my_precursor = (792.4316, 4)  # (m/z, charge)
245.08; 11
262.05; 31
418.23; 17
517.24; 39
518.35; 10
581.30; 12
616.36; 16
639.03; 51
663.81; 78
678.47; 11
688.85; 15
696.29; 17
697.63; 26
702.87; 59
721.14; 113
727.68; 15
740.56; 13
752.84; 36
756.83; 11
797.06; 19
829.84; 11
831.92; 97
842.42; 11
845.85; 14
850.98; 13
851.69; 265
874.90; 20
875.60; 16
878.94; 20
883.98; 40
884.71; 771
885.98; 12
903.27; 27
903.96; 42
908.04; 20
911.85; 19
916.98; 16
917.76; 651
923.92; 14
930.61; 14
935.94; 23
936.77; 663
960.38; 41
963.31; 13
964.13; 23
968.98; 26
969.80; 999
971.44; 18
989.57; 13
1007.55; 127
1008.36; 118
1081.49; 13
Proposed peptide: TASAHLKGGAKRVIISAPSKDAPMYVVGVNE - strong
PTMs: none
Chemical formula: C139H232N40O42S
Theoretical neutral mass: 3165.6969 Da
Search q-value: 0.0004
From protein: Glyceraldehyde-3-phosphate dehydrogenase 1 (tdh1, P78958)
Position in protein: 107-137
Neutral mass: 3165.697 Da
Residues the ladder does not order: T1-A17, P18-A22, P23-V26, V27-V29, N30-E31
Annotation:
ion	m/z
y2	262.05
y5	517.24
y5 isotope	518.35
b22 3+	721.14
b17 2+	831.92
y9	1007.55

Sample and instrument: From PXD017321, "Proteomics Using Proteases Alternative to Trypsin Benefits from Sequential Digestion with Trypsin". In terms of species, the sample is from Schizosaccharomyces pombe OY26. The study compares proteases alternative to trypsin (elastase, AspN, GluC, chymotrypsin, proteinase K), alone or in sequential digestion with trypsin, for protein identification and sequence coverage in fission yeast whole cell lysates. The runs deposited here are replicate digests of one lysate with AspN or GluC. Conditions of this sample: strain: oy26; material: whole cell lysate; extract: in-gel digest with GluC. Protease for the digest: Glu-C. The spectra come from LTQ Orbitrap Elite, and fragmentation was by CID. Fragment tolerance: 0.5 m/z.